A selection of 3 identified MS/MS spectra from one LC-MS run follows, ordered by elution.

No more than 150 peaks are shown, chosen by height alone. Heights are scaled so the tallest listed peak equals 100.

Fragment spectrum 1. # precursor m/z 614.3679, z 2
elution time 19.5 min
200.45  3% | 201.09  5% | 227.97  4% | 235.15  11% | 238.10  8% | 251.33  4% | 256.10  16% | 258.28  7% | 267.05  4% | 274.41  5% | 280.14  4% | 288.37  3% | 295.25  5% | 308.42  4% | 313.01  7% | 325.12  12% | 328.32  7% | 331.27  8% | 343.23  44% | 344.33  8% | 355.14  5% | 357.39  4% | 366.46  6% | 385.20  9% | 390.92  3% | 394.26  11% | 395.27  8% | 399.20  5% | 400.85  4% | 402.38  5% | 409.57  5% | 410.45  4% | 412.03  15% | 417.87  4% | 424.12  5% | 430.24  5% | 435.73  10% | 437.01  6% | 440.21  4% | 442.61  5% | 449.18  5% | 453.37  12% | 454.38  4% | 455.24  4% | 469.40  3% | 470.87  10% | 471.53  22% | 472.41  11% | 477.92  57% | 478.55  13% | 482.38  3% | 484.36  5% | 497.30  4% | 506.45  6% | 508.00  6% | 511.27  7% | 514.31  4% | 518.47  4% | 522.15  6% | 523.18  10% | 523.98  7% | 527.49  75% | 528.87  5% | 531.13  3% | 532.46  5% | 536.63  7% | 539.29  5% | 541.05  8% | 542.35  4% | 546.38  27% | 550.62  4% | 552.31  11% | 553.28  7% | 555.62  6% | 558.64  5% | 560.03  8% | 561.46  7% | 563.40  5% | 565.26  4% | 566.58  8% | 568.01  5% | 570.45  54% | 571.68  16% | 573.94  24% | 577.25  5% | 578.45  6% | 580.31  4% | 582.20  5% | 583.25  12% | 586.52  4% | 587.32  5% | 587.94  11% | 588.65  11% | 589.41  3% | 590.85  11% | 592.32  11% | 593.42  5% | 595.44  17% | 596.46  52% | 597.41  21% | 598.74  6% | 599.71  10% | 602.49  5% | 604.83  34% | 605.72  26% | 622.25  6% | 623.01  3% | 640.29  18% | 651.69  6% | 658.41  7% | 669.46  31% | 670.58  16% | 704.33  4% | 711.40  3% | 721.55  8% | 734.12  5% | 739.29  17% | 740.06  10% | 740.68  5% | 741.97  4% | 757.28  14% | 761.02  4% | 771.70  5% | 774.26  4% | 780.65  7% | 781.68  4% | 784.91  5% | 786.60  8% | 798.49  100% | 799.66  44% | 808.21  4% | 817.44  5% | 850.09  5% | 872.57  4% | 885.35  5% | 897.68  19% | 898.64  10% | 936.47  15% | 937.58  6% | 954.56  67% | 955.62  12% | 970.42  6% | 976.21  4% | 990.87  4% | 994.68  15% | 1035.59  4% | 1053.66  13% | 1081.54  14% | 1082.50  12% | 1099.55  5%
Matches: {"SSVGVEVVKPVK": "high, 99%"}
Cleavages seen: 9 of 11 | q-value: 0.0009
Assignments:
b3-H2O 256.10
y3-H2O 325.12
b4 331.27
y3 343.23
b5 430.24
y4-H2O 453.37
y9++ 477.92
y10++ 527.49
y5-H2O 552.31
y5 570.45
b7-H2O 640.29
b7 658.41
y6 669.46
y6 isotope 670.58
b8 757.28
y7 798.49
y7 isotope 799.66
y8 897.68
y8 isotope 898.64
y9 954.56
y9 isotope 955.62
y10 1053.66
b11 1081.54
b11 isotope 1082.50

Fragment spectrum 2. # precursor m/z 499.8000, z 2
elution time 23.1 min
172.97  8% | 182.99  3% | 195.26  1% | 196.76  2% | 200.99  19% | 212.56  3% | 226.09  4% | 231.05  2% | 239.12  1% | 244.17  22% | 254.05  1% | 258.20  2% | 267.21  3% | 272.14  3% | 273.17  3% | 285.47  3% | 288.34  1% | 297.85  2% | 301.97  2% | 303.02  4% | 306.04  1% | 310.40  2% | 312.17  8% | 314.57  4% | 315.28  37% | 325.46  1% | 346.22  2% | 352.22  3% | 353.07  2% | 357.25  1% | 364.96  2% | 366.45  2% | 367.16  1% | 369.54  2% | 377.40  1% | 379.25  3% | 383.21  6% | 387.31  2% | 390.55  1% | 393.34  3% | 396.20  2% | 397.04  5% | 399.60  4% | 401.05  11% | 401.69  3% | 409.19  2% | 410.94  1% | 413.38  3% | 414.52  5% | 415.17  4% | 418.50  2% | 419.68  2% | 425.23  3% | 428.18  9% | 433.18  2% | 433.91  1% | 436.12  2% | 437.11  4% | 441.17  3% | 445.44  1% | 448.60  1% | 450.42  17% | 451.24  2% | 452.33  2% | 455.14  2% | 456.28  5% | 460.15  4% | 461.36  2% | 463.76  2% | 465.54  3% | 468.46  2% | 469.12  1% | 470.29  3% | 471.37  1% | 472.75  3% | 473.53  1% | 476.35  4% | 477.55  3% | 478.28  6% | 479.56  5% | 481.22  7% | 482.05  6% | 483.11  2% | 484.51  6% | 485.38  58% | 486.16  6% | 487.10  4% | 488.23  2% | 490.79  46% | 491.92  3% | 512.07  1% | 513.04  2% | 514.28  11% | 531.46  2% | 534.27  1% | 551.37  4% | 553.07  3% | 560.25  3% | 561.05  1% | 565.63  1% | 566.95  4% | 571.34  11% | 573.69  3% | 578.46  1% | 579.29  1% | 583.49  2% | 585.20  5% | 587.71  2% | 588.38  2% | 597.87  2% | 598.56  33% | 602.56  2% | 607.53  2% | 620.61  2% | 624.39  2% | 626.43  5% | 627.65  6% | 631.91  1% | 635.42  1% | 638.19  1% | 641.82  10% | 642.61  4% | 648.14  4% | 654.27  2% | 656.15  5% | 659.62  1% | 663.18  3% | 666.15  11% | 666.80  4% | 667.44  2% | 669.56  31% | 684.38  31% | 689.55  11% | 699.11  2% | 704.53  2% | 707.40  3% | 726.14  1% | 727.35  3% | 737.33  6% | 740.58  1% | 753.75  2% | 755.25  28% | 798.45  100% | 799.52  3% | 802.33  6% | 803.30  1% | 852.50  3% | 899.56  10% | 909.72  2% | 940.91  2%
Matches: {"VTEAIGLAPK": "high, 99%"}
Cleavages seen: 9 of 9 | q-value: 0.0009
Assignments:
b2 200.99
y2 244.17
b3-H2O 312.17
y3 315.28
b4-H2O 383.21
b4 401.05
y4 428.18
y9++ 450.42
y5 485.38
parent-H2O++ 490.79
b5 514.28
b6 571.34
y6 598.56
y7 669.56
b7 684.38
b8-H2O 737.33
b8 755.25
y8 798.45
y8 isotope 799.52
b9 852.50
y9 899.56

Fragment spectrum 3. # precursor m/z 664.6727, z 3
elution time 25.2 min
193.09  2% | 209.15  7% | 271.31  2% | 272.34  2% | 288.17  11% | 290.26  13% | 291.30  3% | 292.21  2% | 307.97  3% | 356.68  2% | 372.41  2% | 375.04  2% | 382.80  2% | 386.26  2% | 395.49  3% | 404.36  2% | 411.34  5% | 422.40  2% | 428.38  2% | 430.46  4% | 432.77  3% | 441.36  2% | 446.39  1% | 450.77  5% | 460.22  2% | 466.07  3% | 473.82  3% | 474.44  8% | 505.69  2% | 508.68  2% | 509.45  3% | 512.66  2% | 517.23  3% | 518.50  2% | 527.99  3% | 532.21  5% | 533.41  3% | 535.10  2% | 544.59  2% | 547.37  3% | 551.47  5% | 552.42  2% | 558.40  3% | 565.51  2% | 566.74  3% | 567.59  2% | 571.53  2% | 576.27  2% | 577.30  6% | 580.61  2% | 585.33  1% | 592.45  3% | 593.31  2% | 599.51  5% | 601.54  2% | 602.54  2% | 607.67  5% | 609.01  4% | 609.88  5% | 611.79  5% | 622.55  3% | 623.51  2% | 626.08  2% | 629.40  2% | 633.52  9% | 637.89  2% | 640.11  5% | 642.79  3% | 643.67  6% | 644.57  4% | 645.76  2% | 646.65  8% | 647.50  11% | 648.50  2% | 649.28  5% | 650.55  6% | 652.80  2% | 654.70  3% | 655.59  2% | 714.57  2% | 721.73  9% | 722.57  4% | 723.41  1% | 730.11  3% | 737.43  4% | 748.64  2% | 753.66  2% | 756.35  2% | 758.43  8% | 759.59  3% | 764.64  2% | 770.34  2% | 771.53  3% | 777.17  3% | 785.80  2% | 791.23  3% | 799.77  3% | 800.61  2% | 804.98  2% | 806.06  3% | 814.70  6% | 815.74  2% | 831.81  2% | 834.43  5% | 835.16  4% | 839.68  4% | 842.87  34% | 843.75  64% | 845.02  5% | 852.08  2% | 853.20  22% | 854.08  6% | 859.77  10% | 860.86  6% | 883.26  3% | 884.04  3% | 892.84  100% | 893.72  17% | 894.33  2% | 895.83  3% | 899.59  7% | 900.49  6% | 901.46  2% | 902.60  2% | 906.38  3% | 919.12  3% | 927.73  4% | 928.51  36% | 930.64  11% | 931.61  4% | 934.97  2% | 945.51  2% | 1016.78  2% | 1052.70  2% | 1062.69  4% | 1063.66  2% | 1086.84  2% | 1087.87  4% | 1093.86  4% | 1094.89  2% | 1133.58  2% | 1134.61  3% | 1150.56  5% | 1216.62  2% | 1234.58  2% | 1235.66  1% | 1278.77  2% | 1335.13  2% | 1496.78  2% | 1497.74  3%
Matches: {"HAVGGEYGAGYATVGKGELR": "high, 99%"}
Cleavages seen: 12 of 19 | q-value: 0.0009
Assignments:
b2 209.15
y2 288.17
b3-H2O 290.26
b5 422.40
y4 474.44
b6 551.47
b6 isotope 552.42
y13++ 640.11
y14++ 721.73
y7 758.43
y7 isotope 759.59
b8 771.53
y17++ 842.87
b18++ 853.20
y8 859.77
y8 isotope 860.86
y18++ 892.84
b10 899.59
y9 930.64
y9 isotope 931.61
b11 1062.69
b11 isotope 1063.66
y10 1093.86
y10 isotope 1094.89
b13 1234.58
b13 isotope 1235.66

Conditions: Cells harvested by centrifugation; 100 µg total protein digested per sample; peptides separated into eight fractions, each analysed by LC-MS/MS on LTQ Orbitrap Elite. Conditions of this sample: organism: Thraustochytrium sp; strain: ATCC 26185; material: cells; treatment: NaCl 0 g/L. Proteins were digested with trypsin. Tandem mass spectra were obtained by CID. MS2 resolution: low (0.5 m/z tolerance).